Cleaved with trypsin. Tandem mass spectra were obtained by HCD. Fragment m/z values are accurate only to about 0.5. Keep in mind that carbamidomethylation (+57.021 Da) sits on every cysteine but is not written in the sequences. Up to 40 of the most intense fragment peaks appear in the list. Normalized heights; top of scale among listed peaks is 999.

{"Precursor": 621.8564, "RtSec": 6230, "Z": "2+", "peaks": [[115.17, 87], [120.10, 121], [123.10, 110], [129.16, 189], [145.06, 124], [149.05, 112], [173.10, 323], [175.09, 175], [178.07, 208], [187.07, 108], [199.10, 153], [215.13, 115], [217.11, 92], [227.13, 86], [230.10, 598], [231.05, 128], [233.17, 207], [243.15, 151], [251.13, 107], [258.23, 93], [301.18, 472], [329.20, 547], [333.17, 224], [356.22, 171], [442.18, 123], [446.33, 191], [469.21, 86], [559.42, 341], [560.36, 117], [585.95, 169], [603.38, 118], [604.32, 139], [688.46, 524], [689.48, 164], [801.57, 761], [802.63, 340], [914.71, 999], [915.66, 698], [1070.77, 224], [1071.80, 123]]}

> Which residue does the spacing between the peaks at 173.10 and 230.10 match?
Gap of 57.00 observed, consistent with residue mass 57.02 for glycine (G).

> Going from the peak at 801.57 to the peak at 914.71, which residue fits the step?
The separation is 113.14, consistent with leucine or isoleucine (L/I) at residue mass 113.08.

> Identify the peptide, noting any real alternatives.
1) (+43.01)-EGVIIEILASR, probability 0.90

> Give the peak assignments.
a1 (145.06), b1 (173.10), y1 (175.09), b2 (230.10), a3 (301.18), b3 (329.20), y3 (333.17), b4 (442.18), y4 (446.33), y5 (559.42), y5 M+1 (560.36), y6 (688.46), y6 M+1 (689.48), y7 (801.57), y7 M+1 (802.63), y8 (914.71), y8 M+1 (915.66), y10 (1070.77), y10 M+1 (1071.80)

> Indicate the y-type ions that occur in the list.
y1, y3, y4, y5, y6, y7, y8 and y10.

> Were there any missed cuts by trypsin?
None were missed.

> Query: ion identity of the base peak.
m/z 914.71 = y8; the last 8 residues (IIEILASR), charge 1+.